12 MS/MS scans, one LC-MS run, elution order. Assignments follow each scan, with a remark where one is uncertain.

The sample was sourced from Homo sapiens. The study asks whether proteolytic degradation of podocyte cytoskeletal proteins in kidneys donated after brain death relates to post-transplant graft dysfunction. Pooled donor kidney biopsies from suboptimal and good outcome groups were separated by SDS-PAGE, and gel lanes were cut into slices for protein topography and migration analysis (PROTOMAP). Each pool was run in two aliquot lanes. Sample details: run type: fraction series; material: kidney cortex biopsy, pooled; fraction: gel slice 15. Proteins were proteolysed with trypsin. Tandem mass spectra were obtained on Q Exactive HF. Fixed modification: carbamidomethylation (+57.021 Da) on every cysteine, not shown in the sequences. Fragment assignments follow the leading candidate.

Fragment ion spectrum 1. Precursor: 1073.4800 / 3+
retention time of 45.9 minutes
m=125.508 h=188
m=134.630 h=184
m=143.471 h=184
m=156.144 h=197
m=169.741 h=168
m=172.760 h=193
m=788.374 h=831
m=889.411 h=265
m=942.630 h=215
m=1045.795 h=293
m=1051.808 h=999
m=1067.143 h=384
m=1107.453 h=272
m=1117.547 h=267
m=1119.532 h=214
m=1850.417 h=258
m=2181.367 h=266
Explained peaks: y7 at 788.37 | y8 at 889.41 | y10 at 1117.55 | b20^2 at 1107.45
Peptide: ESDRPVAVTM[Oxidation]CIGPEGDMHDITPGECAVR selected as M+3 (confidence 0.35); else ESDRPVAVTMCIGPEGDM[Oxidation]HDITPGECAVR selected as M+3 (confidence 0.20)

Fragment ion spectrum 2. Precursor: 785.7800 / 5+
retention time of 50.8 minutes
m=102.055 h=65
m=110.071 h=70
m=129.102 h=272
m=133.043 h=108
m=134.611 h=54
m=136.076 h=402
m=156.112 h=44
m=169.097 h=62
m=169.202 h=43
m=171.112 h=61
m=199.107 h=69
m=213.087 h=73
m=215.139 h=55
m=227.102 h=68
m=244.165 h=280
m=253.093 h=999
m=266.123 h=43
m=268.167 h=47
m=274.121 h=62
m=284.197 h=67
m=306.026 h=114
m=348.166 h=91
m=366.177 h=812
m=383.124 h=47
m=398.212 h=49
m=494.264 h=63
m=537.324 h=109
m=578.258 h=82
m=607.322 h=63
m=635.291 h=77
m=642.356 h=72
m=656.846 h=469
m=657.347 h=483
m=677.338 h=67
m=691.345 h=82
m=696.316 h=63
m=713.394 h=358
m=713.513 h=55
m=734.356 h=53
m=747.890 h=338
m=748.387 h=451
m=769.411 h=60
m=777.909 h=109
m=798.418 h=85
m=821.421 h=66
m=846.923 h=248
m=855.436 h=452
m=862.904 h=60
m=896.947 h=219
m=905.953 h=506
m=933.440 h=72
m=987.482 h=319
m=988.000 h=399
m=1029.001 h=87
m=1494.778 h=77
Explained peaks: y2 at 244.17 | y4 at 537.32 | y12 at 1494.78 | y12^2 at 747.89 | y13^2 at 798.42 | y14^2 at 855.44 | y15^2 at 905.95 | y16^2 at 987.48 | b2 at 253.09 | b3 at 366.18 | b5 at 578.26 | b6 at 691.35 | b11^2 at 607.32 | b12^2 at 656.85 | b13^2 at 713.39 | b14^2 at 777.91 | b15^2 at 821.42 | y1-H2O at 129.10 | y14-NH3^2 at 846.92 | y15-H2O^2 at 896.95 | b3-H2O at 348.17 | b14-NH3^2 at 769.41 | int(PA) at 169.10 | int(AV) at 171.11 | int(TP) at 199.11 | int(PD) at 213.09 | int(PE) at 227.10 | int(PAV) at 268.17 | int(AVI) at 284.20 | int(PEPAV) at 494.26 | E immonium at 102.06 | H immonium at 110.07 | C(cam) immonium at 133.04 | Y immonium at 136.08 | b12^2 isotope at 657.35 | y12^2 isotope at 748.39
Peptide: DHLPDLKPEPAVIESCM[Oxidation]YTNTPDEQFILDRHPK selected as M+3 (confidence 0.98)
Modifications: oxidation on M17 | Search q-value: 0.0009 | Source protein: Peroxisomal sarcosine oxidase (PIPOX, Q9P0Z9) | Location: 304-336

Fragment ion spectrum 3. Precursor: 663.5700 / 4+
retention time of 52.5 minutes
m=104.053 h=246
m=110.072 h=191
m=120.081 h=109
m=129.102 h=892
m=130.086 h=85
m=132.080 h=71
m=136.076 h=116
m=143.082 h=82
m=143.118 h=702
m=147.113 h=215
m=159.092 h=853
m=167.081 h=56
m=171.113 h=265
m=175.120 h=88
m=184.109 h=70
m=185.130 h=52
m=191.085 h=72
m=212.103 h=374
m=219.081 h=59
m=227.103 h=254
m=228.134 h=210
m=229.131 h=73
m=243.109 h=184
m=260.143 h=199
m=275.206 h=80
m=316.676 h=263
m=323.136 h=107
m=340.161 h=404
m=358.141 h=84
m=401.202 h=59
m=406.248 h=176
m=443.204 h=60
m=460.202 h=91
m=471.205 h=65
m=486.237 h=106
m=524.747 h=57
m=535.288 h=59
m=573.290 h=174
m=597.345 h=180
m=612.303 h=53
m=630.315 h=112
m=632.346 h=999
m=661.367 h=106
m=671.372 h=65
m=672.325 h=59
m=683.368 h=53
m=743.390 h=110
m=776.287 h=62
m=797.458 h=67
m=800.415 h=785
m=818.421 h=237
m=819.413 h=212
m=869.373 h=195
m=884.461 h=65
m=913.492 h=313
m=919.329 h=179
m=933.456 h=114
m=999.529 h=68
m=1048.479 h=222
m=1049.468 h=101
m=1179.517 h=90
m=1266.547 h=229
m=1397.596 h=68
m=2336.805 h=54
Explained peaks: y1 at 147.11 | y2 at 275.21 | y3 at 406.25 | y4 at 535.29 | y5 at 632.35 | y5^2 at 316.68 | y6 at 818.42 | y7 at 933.46 | y8 at 1048.48 | y8^2 at 524.75 | y9 at 1179.52 | y10 at 1266.55 | y11 at 1397.60 | b2 at 171.11 | b3 at 228.13 | b7 at 671.37 | b8 at 800.42 | b9 at 913.49 | y1-H2O at 129.10 | y1-NH3 at 130.09 | y6-NH3^2 at 401.20 | b19-NH3^2 at 1049.47 | a2 at 143.12 | int(PN-CO) at 184.11 | int(MS-CO) at 191.09 | int(PN) at 212.10 | int(MS) at 219.08 | int(PE) at 227.10 | int(NQ) at 243.11 | int(MK) at 260.14 | int(PNQ) at 340.16 | int(PEM) at 358.14 | int(KSDE) at 460.20 | int(PNQM) at 471.21 | int(PEMK) at 486.24 | M immonium at 104.05 | W immonium at 159.09
Peptide: GLGLKSDELPNQMSMDDWPEMKK selected as M+2 (confidence 0.45); else GLGLKSDELPN[Deamidated]QMSMDDWPEMKK selected as M+1 (confidence 0.45); else GLGLKSDELPNQ[Deamidated]MSMDDWPEMKK selected as M+1 (confidence 0.10)
Source protein: Alpha-methylacyl-CoA racemase (AMACR, Q9UHK6) | Location: 247-269

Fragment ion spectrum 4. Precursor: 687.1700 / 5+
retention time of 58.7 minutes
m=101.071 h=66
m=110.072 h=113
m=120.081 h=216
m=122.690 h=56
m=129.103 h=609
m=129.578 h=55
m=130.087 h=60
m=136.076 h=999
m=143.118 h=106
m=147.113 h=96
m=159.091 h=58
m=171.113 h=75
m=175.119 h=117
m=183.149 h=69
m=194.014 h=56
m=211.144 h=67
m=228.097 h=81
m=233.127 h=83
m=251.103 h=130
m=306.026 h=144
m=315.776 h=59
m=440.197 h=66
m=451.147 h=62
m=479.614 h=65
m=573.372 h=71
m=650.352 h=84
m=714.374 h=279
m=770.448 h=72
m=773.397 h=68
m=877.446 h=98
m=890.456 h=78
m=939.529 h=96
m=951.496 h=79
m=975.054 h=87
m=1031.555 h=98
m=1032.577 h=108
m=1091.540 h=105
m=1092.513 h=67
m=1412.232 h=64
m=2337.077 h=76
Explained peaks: y1 at 175.12 | y5 at 573.37 | y9 at 1031.56 | y17^2 at 939.53 | y18^2 at 975.05 | b6 at 714.37 | b7 at 877.45 | b9 at 1091.54 | Q immonium at 101.07 | H immonium at 110.07 | Y immonium at 136.08
Peptide: KSQIQEYVDYNGGAGVQHIALKTEDIITAIR selected as M+1 (confidence 0.60); else KSQIQEYVDYN[Deamidated]GGAGVQHIALKTEDIITAIR (confidence 0.25)
Source protein: 4-hydroxyphenylpyruvate dioxygenase (HPD, P32754) | Location: 249-279

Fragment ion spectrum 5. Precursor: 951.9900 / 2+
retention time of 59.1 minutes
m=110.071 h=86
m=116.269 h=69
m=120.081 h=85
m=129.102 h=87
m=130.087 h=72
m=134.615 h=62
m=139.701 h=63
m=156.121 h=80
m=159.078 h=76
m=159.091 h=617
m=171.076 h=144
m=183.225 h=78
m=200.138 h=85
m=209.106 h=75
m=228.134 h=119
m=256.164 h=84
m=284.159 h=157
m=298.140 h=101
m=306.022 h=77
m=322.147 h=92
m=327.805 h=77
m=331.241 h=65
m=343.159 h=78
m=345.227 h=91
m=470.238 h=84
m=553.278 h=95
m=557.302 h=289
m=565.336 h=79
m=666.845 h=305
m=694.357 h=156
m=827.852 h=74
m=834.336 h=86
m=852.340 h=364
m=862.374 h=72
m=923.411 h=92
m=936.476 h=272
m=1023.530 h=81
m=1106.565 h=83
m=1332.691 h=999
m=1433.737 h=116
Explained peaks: y3 at 345.23 | y5 at 557.30 | y6 at 694.36 | y8 at 936.48 | y12 at 1332.69 | y12^2 at 666.85 | y13 at 1433.74 | b2 at 171.08 | b3 at 284.16 | b4 at 470.24 | b5-H2O at 553.28 | a3 at 256.16 | int(PEA) at 298.14 | H immonium at 110.07 | W immonium at 159.09
Peptide: [Acetyl]-AGLWTPEAVIEHPDAVR (confidence 0.75)

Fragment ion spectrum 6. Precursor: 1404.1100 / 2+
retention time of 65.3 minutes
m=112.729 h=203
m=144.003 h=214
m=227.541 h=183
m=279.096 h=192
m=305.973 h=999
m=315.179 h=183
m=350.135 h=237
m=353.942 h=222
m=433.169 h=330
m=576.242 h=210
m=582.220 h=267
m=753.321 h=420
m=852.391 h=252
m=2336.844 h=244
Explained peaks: y6 at 753.32 | y7 at 852.39 | b2 at 279.10 | b3 at 350.14 | b5 at 582.22 | y5-CH4SO at 576.24 | b4-H2O at 433.17
Peptide: YDATMIEINPMVEDSDGAVLCM[Oxidation]DAK selected as M+3 (confidence 0.40); else YDATMIEIN[Deamidated]PMVEDSDGAVLCM[Oxidation]DAK selected as M+2 (confidence 0.20)

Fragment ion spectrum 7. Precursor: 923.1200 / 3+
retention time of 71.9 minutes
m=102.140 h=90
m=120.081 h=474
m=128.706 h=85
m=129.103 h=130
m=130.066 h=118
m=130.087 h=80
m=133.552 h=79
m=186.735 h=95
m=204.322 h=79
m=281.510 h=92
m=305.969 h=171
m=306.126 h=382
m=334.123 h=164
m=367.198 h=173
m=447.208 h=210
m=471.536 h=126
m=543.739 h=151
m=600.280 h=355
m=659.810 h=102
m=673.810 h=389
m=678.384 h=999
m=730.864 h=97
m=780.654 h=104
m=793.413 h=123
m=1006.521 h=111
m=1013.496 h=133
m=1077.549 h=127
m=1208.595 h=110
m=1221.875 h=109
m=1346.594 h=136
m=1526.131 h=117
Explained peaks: y3 at 367.20 | y6 at 678.38 | y7 at 793.41 | y9 at 1006.52 | y10 at 1077.55 | y11 at 1208.60 | b2 at 334.12 | b3 at 447.21 | b10^2 at 543.74 | b11^2 at 600.28 | b12^2 at 673.81 | y1-H2O at 129.10 | y1-NH3 at 130.09 | a2 at 306.13 | F immonium at 120.08
Peptide: M[Oxidation]WISSAEHAGLFLVMANVDPTIGYK selected as M+1 (confidence 0.75); else MW[Oxidation]ISSAEHAGLFLVMANVDPTIGYK selected as M+1 (confidence 0.10)
Source protein: Short/branched chain specific acyl-CoA dehydrogenase, mitochondrial (ACADSB, P45954) | Location: 206-230

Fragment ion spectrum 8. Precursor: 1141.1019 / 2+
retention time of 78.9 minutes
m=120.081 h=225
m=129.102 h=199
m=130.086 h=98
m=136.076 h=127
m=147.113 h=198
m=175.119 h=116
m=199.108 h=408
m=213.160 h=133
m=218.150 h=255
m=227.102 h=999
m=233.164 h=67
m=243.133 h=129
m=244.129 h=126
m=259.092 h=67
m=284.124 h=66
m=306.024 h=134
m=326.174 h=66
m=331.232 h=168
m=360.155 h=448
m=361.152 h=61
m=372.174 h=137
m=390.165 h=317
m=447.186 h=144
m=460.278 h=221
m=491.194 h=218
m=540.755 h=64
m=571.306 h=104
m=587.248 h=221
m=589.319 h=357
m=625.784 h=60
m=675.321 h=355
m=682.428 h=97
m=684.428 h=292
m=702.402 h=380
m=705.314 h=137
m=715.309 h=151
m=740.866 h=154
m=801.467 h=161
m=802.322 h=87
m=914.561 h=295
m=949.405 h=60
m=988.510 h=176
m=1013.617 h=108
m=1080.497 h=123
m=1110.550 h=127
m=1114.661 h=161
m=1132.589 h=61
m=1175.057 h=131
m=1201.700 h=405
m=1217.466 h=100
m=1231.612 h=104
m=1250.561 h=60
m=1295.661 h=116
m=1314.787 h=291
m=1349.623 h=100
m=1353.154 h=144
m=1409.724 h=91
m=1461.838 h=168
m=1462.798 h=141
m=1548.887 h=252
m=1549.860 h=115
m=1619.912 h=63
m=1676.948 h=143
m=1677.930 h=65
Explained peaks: y1 at 147.11 | y2 at 218.15 | y3 at 331.23 | y4 at 460.28 | y5 at 589.32 | y6 at 702.40 | y7 at 801.47 | y8 at 914.56 | y9 at 1013.62 | y10 at 1114.66 | y11 at 1201.70 | y12 at 1314.79 | y13 at 1461.84 | y14 at 1548.89 | y15 at 1619.91 | y16 at 1676.95 | b2 at 227.10 | b3 at 390.17 | b4 at 447.19 | b11 at 1080.50 | y1-H2O at 129.10 | y1-NH3 at 130.09 | y5-H2O at 571.31 | b6-H2O at 587.25 | b8-H2O at 715.31 | b10-H2O at 949.41 | b13-H2O at 1250.56 | b14-H2O at 1349.62 | a2 at 199.11 | parent-NH3^2 at 1132.59 | int(VL) at 213.16 | int(IE) at 243.13 | int(EE) at 259.09 | int(IEE) at 372.17 | F immonium at 120.08 | Y immonium at 136.08
Peptide: PEYGGTGASFLSTVLVIEELAK (confidence 0.99)
Modifications: none | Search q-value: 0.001 | Source protein: Short/branched chain specific acyl-CoA dehydrogenase, mitochondrial (ACADSB, P45954) | Location: 109-130

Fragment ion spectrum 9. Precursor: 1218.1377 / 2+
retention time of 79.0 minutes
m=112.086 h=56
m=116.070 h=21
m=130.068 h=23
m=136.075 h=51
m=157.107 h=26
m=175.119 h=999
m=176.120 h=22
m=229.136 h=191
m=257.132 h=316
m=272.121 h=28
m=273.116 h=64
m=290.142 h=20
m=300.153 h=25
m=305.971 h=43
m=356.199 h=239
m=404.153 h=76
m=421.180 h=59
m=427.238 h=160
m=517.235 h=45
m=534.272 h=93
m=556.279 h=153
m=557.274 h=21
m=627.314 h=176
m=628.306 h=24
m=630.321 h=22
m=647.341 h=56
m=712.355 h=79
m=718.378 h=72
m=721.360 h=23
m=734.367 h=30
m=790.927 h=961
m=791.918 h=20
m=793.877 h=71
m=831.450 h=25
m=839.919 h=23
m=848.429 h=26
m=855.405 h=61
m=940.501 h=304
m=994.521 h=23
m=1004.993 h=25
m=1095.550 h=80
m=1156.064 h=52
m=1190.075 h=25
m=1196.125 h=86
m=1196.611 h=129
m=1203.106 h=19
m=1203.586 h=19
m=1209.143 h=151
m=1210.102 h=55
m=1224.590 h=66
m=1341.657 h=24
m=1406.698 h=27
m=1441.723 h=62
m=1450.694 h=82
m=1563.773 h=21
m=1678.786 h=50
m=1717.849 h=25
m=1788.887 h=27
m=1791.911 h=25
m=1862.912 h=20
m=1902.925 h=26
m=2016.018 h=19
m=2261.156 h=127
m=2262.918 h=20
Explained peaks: y1 at 175.12 | y2 at 290.14 | y3 at 421.18 | y4 at 534.27 | y6 at 718.38 | y8 at 994.52 | y13^2 at 790.93 | y14^2 at 848.43 | y16^2 at 940.50 | b2 at 257.13 | b3 at 356.20 | b4 at 427.24 | b5 at 556.28 | b6 at 627.31 | b13 at 1441.72 | b13^2 at 721.36 | b16 at 1788.89 | b20 at 2261.16 | y1-H2O at 157.11 | y2-NH3 at 273.12 | y3-NH3 at 404.15 | y4-NH3 at 517.24 | y5-NH3 at 630.32 | y14-NH3^2 at 839.92 | y15-NH3 at 1791.91 | b13-H2O^2 at 712.36 | a2 at 229.14 | parent-H2O^2 at 1209.14 | int(AEA) at 272.12 | int(VAE) at 300.15 | R-NH3 immonium at 112.09 | Y immonium at 136.08 | y1 isotope at 176.12
Peptide: [Delta:H(2)C(2)]-VMVAEALDISRETYLAILMDR (confidence 0.90)
Modifications: an acetaldehyde adduct on the N-terminus | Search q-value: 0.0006 | Source protein: Succinate--CoA ligase [GDP-forming] subunit beta, mitochondrial (SUCLG2, Q96I99) | Location: 140-160

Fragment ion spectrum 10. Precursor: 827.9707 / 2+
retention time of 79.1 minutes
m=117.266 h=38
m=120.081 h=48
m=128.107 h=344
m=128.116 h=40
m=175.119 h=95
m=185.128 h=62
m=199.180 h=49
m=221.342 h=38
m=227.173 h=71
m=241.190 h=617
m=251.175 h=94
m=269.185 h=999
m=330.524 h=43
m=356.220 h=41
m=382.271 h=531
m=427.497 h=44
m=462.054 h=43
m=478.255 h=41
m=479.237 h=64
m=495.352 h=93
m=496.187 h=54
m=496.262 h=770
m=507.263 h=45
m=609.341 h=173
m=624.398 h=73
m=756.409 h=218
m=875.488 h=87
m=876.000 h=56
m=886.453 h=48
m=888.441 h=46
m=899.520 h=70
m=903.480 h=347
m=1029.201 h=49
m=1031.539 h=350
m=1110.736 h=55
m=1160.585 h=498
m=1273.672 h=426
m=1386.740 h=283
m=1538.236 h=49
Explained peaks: y1 at 175.12 | y4 at 496.26 | y5 at 609.34 | y6 at 756.41 | y7 at 903.48 | y8 at 1031.54 | y9 at 1160.59 | y10 at 1273.67 | y11 at 1386.74 | b2 at 269.19 | b3 at 382.27 | b4 at 495.35 | b5 at 624.40 | b7 at 899.52 | y4-H2O at 478.26 | y4-NH3 at 479.24 | y7-NH3 at 886.45 | y8-H2O^2 at 507.26 | b2-H2O at 251.18 | a1 at 128.11 | a2 at 241.19 | int(LL-CO) at 199.18 | int(LL) at 227.17 | int(LLE) at 356.22 | F immonium at 120.08
Peptide: [Acetyl]-ILLLEQFFLPHSR (confidence 0.85)
Modifications: acetylation on the N-terminus | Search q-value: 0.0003 | Source protein: Peroxisomal sarcosine oxidase (PIPOX, Q9P0Z9) | Location: 33-45

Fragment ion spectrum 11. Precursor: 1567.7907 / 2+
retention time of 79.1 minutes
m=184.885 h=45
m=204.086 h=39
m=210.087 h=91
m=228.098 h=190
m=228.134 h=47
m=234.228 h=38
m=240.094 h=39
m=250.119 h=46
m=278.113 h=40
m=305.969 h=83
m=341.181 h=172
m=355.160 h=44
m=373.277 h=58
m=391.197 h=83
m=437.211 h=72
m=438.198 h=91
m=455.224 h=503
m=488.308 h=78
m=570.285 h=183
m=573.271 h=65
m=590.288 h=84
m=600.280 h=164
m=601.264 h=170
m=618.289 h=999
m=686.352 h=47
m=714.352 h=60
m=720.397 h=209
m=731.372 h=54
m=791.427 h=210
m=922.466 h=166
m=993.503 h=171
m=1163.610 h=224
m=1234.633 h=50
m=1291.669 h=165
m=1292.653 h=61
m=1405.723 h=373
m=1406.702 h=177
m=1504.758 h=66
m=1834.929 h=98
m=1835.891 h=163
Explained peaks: y3 at 373.28 | y4 at 488.31 | y6 at 720.40 | y7 at 791.43 | y8 at 922.47 | y9 at 993.50 | y11 at 1163.61 | y12 at 1234.63 | y13 at 1291.67 | y14 at 1405.72 | y15 at 1504.76 | y18 at 1834.93 | b2 at 228.10 | b3 at 341.18 | b4 at 455.22 | b5 at 618.29 | b6 at 731.37 | b2-H2O at 210.09 | b4-H2O at 437.21 | b4-NH3 at 438.20 | b5-H2O at 600.28 | b5-NH3 at 601.26 | b6-NH3 at 714.35 | a5 at 590.29 | int(NL) at 228.13 | int(NY-CO) at 250.12 | int(NY) at 278.11 | int(LNY) at 391.20
Peptide: [Acetyl]-ANLNYIGLDGNIGCLVNGAGLAMATMDIIK (confidence 0.85)
Modifications: acetylation on the N-terminus | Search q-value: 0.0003 | Source protein: Succinate--CoA ligase [ADP-forming] subunit beta, mitochondrial (SUCLA2, Q9P2R7) | Location: 307-336

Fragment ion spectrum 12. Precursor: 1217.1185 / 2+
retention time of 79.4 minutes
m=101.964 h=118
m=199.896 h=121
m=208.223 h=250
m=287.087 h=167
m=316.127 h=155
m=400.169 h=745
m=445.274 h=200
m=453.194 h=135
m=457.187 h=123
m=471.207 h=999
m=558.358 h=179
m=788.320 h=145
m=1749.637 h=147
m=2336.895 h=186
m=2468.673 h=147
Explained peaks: y4 at 445.27 | y5 at 558.36 | b2 at 287.09 | b3 at 400.17 | b4 at 471.21 | b6 at 788.32 | b4-H2O at 453.19 | int(WE) at 316.13
Peptide: [Acetyl]-EDIAMWEVNEAFSLVVLANIK (confidence 0.40)